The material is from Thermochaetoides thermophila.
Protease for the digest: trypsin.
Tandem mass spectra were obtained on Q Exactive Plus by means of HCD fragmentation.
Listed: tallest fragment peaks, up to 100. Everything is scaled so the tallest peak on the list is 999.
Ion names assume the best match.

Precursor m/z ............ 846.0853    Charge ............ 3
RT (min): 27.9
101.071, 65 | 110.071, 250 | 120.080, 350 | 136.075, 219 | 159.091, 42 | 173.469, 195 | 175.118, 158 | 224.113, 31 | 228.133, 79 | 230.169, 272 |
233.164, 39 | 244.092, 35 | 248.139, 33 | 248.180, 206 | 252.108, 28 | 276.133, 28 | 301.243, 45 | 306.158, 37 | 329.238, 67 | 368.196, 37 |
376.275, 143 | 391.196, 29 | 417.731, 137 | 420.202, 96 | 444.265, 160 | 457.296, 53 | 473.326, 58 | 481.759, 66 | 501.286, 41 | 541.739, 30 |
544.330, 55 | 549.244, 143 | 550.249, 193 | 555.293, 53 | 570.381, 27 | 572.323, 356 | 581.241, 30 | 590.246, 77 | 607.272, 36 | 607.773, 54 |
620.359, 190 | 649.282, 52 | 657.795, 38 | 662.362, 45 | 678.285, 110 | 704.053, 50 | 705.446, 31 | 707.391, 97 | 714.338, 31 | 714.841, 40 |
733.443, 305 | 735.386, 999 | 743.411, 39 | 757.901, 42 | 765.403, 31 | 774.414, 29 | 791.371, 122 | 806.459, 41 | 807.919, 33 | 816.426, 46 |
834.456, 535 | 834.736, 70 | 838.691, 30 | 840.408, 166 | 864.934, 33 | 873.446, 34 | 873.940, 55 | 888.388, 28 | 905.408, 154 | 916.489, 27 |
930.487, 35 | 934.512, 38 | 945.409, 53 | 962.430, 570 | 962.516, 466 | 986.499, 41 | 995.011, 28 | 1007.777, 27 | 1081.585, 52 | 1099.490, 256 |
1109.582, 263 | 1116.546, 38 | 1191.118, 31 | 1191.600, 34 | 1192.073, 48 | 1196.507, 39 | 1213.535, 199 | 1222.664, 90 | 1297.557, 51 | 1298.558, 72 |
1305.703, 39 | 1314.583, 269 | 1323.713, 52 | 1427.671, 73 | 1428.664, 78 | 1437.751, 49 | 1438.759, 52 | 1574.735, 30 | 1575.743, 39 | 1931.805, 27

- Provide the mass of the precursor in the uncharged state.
  2535.234 Da; that is (m/z − 1.00728) times 3.

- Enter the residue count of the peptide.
  Its length is 20 residues.

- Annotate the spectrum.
  101.071 immonium Q; 110.071 immonium H; 120.080 immonium F; 136.075 immonium Y; 175.118 y1; 224.113 int NH-CO; 228.133 int VQ; 230.169 tag ion; 244.092 int EN; 248.139 int QF-CO; 252.108 int NH; 276.133 int QF; 301.243 a1; 306.158 y2; 329.238 b1; 391.196 int YVQ; 420.202 y3; 444.265 b2; 501.286 b3; 541.739 y9-NH3^2+; 544.330 a4; 549.244 y4; 550.249 y9^2+; 572.323 b4; 607.272 y10^2+; 649.282 y11-NH3^2+; 657.795 y11^2+; 678.285 y5; 707.391 a5; 714.338 y12^2+; 714.841 y12^2+ M+1; 735.386 b5; 791.371 y6; 806.459 a6; 816.426 b13^2+; 834.456 b6; 840.408 prec-NH3^3+; 864.934 b14-NH3^2+; 873.446 b14^2+; 873.940 b14^2+ M+1; 888.388 y7-NH3; 905.408 y7; 934.512 a7; 945.409 y8-NH3; 962.430 y8; 962.516 b7; 1081.585 a8; 1099.490 y9; 1109.582 b8; 1196.507 y10-NH3; 1213.535 y10; 1222.664 b9; 1297.557 y11-NH3; 1298.558 y11-NH3 M+1; 1305.703 b10-H2O; 1314.583 y11; 1323.713 b10; 1427.671 y12; 1428.664 y12 M+1; 1437.751 b11; 1438.759 b11 M+1; 1574.735 y13; 1575.743 y13 M+1

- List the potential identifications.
  (tmt)-VDGAYVQFLTNHGNLEENMR (0.99)

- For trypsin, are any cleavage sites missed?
  The peptide contains none.

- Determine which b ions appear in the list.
  b1, b2, b3, b4, b5, b6, b7, b8, b9, b10, b11, b13 and b14.